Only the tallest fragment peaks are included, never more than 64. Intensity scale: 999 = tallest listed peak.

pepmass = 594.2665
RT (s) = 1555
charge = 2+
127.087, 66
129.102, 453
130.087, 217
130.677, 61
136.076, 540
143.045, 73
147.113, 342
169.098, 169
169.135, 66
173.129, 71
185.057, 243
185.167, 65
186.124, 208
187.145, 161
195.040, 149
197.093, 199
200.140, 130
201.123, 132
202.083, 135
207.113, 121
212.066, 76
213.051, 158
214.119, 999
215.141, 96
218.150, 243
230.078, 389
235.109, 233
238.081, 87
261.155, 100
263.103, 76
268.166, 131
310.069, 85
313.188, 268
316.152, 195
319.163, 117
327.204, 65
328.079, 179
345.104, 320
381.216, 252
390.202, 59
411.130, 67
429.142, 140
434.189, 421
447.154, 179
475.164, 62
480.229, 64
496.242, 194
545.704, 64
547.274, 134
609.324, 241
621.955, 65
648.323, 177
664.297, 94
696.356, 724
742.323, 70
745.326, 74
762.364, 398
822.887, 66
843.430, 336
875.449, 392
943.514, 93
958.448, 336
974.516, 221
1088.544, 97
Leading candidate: DNDFSLDYAK
Reliability: high, 99%
PTMs: none; Formula: C52H74N12O20; Theoretical neutral mass: 1186.5142 Da; Error: +3.5 ppm; Share of listed intensity explained: 45%; Cleavages seen: 8 of 9; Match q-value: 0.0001; Order taken from the database: D1-N2
Interpreted peaks:
147.113  y1
218.150  y2
381.216  y3
496.242  y4
609.324  y5
696.356  y6
843.430  y7
958.448  y8
230.078  b2
345.104  b3
129.102  y1-H2O
130.087  y1-NH3
200.140  y2-H2O
201.123  y2-NH3
212.066  b2-H2O
213.051  b2-NH3
328.079  b3-NH3
202.083  a2
316.152  int(SLD)
136.076  imm. Y

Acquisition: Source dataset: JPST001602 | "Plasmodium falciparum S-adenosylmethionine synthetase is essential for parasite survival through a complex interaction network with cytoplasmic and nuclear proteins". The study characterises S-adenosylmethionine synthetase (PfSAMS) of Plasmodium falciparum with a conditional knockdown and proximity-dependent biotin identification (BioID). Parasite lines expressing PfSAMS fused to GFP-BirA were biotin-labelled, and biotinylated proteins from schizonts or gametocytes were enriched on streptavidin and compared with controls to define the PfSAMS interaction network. The sample: organism: Plasmodium falciparum; strain: NF54; extract: streptavidin pull-down of biotinylated proteins; method: nanoLC-MS/MS Orbitrap Exploris 480 DDA positive mode. Protease: trypsin. Fragmentation technique: HCD.